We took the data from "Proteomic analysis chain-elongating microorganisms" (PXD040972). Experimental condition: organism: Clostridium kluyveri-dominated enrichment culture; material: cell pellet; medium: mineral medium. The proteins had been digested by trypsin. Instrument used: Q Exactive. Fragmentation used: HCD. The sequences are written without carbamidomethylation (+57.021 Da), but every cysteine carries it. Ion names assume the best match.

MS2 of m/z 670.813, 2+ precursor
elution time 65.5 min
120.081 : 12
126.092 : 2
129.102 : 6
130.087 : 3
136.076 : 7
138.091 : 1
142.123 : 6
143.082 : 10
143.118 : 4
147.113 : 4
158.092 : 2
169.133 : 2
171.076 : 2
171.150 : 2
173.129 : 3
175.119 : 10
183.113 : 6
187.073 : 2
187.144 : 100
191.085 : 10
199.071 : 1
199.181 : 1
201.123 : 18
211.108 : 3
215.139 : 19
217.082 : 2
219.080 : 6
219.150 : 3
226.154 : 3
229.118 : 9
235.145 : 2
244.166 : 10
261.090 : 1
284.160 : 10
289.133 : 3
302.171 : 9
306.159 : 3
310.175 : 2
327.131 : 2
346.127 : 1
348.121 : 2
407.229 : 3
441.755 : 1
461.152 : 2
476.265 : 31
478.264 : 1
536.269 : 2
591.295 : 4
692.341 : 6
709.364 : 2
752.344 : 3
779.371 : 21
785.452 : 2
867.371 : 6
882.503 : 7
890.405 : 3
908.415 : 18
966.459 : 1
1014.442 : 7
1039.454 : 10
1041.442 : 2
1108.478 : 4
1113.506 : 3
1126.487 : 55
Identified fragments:
mz,ion
175.12,y1
306.16,y2
476.27,y4
591.30,y5
692.34,y6
779.37,y7
908.42,y8
1039.45,y9
1126.49,y10
215.14,b2
302.17,b3
158.09,y1-17
289.13,y2-17
890.41,y8-18
1108.48,y10-18
284.16,b3-18
187.14,a2
173.13,int(IS-28)
183.11,int(IS-18)
191.09,int(SM-28)
199.07,int(ES-18)
201.12,int(IS)
217.08,int(ES)
219.08,int(SM)
261.09,int(ME)
348.12,int(SME)
Match: TISMESTDGLMR
Confidence: 99%
Mods: none
Theoretical neutral mass: 1339.6112 Da
Explained intensity: 72%
Cleavages seen: 9 of 11
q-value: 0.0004
Neutral mass: 1339.611 Da